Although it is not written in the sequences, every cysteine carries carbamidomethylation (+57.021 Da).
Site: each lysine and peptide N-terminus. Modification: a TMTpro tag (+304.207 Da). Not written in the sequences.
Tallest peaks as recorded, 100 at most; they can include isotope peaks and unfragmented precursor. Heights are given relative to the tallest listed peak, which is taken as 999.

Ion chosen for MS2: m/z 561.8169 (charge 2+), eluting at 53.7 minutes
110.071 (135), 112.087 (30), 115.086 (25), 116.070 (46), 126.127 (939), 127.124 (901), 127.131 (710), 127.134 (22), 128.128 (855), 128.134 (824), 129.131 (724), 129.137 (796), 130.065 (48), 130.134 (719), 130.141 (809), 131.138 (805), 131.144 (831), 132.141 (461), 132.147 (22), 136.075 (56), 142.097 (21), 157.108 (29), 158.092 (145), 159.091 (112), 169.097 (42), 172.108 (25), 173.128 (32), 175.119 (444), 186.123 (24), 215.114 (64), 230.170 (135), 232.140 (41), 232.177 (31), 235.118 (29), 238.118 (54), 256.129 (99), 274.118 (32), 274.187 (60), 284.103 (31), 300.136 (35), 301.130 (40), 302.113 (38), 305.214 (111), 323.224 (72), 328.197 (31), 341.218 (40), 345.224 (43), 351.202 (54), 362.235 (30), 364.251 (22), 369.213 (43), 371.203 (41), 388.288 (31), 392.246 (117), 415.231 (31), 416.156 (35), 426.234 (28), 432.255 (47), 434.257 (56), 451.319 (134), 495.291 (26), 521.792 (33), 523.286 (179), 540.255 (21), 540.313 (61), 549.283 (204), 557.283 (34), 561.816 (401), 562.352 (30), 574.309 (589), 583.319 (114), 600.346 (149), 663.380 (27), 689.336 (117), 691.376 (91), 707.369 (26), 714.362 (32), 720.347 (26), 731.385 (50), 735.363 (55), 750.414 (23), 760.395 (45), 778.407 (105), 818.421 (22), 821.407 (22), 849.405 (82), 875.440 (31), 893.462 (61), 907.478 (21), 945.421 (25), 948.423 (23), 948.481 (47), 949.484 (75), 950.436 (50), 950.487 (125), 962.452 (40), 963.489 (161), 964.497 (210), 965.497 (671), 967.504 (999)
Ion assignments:
175.119 → y(1) +R
232.140 → y(2) +G
345.224 → y(3) +L
432.255 → y(4) +S
600.346 → y(6) +AP
731.385 → y(7) +M
392.246 → b(1) +S
523.286 → b(2) +M
691.376 → b(4) +AP
778.407 → b(5) +S
157.108 → y(1)-H2O
158.092 → y(1)-NH3
215.114 → y(2)-NH3
328.197 → y(3)-NH3
415.231 → y(4)-NH3
583.319 → y(6)-NH3
714.362 → y(7)-NH3
760.395 → b(5)-H2O
364.251 → a(1)
495.291 → a(2)
663.380 → a(4)
750.414 → a(5)
561.816 → precursor++
238.118 → int. APS-H2O
256.129 → int. APS
300.136 → int. MAP
369.213 → int. APSL
112.087 → imm(R-NH3)
305.214 → cleaved tag
126.127 → reporter ion
127.124 → reporter ion
127.131 → reporter ion
127.134 → reporter ion
128.128 → reporter ion
128.134 → reporter ion
129.131 → reporter ion
129.137 → reporter ion
130.134 → reporter ion
130.141 → reporter ion
131.138 → reporter ion
131.144 → reporter ion
132.141 → reporter ion
132.147 → reporter ion
Possible sequences:
* SMAPSLGR 55%
* MSAPSLGR 15%

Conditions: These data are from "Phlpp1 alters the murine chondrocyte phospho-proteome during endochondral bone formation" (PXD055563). Organism(s): Mus musculus. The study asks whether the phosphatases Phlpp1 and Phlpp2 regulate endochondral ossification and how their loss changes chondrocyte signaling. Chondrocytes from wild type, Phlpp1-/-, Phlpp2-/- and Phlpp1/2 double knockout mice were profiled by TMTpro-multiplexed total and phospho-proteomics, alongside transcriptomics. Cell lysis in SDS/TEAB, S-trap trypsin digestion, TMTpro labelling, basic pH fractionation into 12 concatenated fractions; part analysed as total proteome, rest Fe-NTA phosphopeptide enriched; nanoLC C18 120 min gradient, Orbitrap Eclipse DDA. Conditions of this sample: material: chondrocytes; extract: total protein (unenriched); fraction: 05. The protease used was trypsin.